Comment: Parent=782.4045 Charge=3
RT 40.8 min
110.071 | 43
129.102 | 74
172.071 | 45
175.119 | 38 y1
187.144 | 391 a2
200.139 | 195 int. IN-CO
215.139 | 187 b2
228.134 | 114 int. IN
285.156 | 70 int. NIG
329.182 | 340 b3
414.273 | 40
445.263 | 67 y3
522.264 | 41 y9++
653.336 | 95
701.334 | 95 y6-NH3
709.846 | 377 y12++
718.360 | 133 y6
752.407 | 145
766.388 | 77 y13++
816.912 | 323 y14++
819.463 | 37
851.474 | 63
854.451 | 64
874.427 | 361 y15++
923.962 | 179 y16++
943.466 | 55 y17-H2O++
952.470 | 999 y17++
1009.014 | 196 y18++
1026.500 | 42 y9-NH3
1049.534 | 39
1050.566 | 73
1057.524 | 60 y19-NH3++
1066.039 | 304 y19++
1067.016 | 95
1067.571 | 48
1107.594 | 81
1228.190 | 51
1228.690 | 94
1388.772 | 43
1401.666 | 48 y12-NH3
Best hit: TINIGVDTLPMFPLDASDRNR (prob. 99%)
Modified residues: none
Molecular formula: C101H165N29O33S
Precursor error: +3.0 ppm
Intensity explained: 81%
Backbone bonds with an ion: 12 of 20
Taxon: Akkermansia muciniphila
Measured neutral mass: 2344.192 Da
Order not fixed by the main ion series: T1-I2, P10-F12, P13-D15, A16-D18, R19-N20

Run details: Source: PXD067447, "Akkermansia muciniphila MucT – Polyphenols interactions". Species of origin: Akkermansia muciniphila ATCC BAA-835. The sample: strain: MucT (ATCC BAA-835); material: cells; medium: basal medium; treatment: vehicle control; time: 21 h. Proteolytic enzyme: trypsin. Spectra were recorded on Orbitrap Exploris 480 using HCD fragmentation.